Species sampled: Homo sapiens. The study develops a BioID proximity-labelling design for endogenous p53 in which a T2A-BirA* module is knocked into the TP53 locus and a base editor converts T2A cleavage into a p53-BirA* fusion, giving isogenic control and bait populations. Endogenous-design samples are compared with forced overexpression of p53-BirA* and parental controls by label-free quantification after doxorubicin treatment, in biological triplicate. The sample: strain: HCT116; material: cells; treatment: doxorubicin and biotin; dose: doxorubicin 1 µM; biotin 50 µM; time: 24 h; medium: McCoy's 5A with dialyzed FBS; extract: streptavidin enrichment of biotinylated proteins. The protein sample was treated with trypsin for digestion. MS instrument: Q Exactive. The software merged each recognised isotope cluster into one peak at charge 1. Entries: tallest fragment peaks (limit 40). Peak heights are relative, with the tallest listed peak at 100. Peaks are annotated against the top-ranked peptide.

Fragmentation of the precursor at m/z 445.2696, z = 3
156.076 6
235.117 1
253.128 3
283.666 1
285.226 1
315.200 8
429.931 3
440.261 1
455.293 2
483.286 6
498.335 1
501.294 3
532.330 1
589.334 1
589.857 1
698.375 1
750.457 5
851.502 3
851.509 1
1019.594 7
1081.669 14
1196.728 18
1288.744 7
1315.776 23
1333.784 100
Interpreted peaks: 315.200 b3, 1019.594 y9
Peptide: KVSGHPNIIQLK (low)